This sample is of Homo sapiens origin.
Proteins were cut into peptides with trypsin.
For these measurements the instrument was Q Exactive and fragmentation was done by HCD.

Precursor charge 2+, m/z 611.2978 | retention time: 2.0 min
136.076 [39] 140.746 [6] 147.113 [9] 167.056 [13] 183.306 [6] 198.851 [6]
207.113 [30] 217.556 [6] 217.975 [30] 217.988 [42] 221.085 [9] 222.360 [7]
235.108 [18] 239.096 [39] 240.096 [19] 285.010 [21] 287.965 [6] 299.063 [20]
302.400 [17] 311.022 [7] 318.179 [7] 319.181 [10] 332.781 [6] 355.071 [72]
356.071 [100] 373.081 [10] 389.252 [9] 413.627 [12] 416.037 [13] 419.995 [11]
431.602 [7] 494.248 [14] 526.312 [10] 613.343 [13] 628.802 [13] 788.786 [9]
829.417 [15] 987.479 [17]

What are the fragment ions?
y_1 147.113
y_2 389.252
y_3 526.312
y_4 613.343
y_6 829.417
y_8 987.479
y_8++ 494.248
b_2 235.108
a_2 207.113
immonium Y 136.076

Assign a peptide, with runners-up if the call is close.
YAGTSESHK(+114.04)K
Posterior probability: 0.98

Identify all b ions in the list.
b2.

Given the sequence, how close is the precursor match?
Referenced to the computed m/z of 611.2966, the error is +2.0 ppm.

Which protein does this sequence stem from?
DNA repair protein RAD51 homolog 3 (RAD51C, O43502), residues 75 to 84.

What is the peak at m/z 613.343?
The peak at m/z 613.343 is y_4: the last 4 residues (SHKK), charge 1+.